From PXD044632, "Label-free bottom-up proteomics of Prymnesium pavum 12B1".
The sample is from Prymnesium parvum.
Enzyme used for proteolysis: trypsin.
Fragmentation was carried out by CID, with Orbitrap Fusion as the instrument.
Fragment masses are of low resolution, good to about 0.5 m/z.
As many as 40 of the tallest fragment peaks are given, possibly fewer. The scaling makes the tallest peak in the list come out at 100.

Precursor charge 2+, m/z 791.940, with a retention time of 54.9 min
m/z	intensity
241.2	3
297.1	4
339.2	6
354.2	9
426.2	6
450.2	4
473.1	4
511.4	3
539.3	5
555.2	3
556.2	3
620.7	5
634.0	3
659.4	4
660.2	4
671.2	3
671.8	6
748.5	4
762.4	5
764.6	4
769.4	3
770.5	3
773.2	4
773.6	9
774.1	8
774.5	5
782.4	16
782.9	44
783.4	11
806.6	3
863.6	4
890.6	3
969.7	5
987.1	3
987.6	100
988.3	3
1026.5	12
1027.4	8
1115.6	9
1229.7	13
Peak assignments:
b2: 241.2
b3: 354.2
b4-H2O: 450.2
y5-H2O: 555.2
y12^2+: 671.8
b7-H2O: 762.4
prec-H2O^2+: 782.9
b8-H2O: 863.6
y8: 890.6
y9-H2O: 969.7
y9: 987.6
y10: 1115.6
y11: 1229.7
Best hit: [+27.9949]-VIINKPSTEQQVAK (0.35); or something unlisted (0.65)